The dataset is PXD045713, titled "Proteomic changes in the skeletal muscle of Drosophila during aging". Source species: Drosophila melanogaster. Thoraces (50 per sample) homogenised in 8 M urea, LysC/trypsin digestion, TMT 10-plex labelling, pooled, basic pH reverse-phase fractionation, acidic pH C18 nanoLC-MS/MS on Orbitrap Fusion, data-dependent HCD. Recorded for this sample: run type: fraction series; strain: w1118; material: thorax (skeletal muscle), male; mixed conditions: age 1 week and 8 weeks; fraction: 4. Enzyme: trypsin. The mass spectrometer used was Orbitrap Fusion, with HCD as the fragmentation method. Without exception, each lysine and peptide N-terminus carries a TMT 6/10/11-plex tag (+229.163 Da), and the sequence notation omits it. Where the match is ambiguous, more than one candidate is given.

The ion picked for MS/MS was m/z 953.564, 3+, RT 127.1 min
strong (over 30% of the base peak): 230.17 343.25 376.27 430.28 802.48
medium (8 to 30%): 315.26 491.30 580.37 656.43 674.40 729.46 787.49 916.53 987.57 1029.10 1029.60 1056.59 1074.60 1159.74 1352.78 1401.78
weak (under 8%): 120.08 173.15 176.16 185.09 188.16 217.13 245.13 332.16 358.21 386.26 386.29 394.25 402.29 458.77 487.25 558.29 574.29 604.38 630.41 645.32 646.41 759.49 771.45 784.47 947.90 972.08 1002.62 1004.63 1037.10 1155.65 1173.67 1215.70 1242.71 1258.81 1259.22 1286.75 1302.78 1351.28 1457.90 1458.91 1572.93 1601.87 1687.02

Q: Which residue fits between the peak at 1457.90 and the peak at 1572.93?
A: Observed difference: 115.03. Matching residue: aspartate (D). Residue mass: 115.03.

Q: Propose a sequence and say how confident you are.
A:
1. ISPFLEASVIDAQVKPTLDK: 99%

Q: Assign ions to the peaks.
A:
120.08	F immonium
185.09	int(SP)
217.13	int(PF-CO)
230.17	whole tag
245.13	int(PF)
315.26	a1
332.16	int(SPF)
343.25	b1
358.21	int(PFL)
376.27	y1
402.29	a2
430.28	b2
487.25	int(PFLE)
491.30	y2
558.29	int(PFLEA)
580.37	y6++
604.38	y3
645.32	int(PFLEAS)
646.41	a4
656.43	int(AQVK)
674.40	b4
729.46	y9++
759.49	a5
784.47	y5-H2O
787.49	b5
802.48	y5
916.53	b6
947.90	p-NH3+++
972.08	y14++
987.57	b7
1029.10	b15++
1029.60	b15++ isotope
1056.59	b8-H2O
1074.60	b8
1155.65	b9-H2O
1159.74	y6
1173.67	b9
1258.81	y7
1286.75	b10
1401.78	b11
1457.90	y9
1458.91	y9 isotope
1572.93	y10

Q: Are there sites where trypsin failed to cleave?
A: Zero missed sites.

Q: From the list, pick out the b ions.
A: b1, b2, b4, b5, b6, b7, b8, b9, b10, b11 and b15.

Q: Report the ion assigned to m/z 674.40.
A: m/z: 674.40 | Ion: b4 | Description: the first 4 residues (ISPF), charge 1+

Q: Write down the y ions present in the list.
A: y1, y2, y3, y5, y6, y7, y9, y10 and y14.